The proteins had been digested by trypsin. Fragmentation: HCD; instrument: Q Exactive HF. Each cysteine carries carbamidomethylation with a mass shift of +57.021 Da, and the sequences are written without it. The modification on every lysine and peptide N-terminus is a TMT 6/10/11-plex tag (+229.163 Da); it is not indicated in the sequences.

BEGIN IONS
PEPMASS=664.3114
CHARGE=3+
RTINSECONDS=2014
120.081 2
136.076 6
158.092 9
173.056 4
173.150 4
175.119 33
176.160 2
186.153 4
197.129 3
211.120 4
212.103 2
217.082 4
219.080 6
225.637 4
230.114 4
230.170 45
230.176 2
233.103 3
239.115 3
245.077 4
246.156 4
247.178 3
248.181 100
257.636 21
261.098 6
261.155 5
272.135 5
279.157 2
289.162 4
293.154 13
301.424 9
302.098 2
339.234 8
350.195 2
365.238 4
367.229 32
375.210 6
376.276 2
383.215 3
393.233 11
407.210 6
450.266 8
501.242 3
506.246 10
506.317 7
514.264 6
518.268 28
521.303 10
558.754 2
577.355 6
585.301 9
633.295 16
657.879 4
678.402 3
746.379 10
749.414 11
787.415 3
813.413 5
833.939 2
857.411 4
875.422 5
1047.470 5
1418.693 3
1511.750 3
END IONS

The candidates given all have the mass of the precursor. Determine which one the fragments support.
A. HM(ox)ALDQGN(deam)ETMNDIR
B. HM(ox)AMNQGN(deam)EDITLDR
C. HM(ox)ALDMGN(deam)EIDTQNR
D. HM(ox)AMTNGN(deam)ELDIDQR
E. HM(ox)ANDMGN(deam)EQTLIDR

C
Matches among the b and y ions: 8 for A, 6 for B, 16 for C, 6 for D and 6 for E.

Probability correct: 0.98
Annotation: y1-NH3 158.092; y1 175.119; intact tag 230.170; b2++ 257.636; y2-NH3 272.135; y2 289.162; b3++ 293.154; internal-GN(deam)E 302.098; a1 339.234; b1 367.229; b5++ 407.210; b2-CH4SO 450.266; b7++ 501.242; b2 514.264; y4 518.268; b3-CH4SO 521.303; b8++ 558.754; b3 585.301; y5 633.295; y6 746.379; b5-CH4SO 749.414; b5 813.413; y7-H2O 857.411; y7 875.422; y9 1047.470